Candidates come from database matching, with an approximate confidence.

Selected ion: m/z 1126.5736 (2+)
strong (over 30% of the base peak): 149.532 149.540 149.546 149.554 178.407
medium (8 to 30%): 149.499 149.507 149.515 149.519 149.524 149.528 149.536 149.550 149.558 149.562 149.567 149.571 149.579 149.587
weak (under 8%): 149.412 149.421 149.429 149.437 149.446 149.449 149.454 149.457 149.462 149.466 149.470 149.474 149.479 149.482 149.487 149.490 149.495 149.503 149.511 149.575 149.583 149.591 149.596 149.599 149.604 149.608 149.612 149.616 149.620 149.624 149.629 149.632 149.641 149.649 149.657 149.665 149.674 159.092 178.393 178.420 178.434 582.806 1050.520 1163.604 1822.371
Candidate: (tmtpro)-TDIC(cam)QGALGDC(cam)WLLAAIA
ID confidence: possible, 60%
Next best: none
Observed mass: 2251.133 Da
Fragment annotation:
ion	m/z
b7	1050.520
b8	1163.604
Imm-W	159.092

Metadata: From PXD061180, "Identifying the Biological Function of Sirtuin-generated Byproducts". The biological source of the sample is Homo sapiens. Recorded for this sample: strain: HCT116; material: cell lysate; extract: soluble fraction after 48-58 °C heat gradient; multiplexed treatments: water control, O-acetyl-ADP-ribose, ADP-ribose, nicotinamide, NAD, AMP (1 mM each). Proteins were proteolysed with trypsin. Spectra were recorded on Orbitrap Fusion Lumos using HCD fragmentation.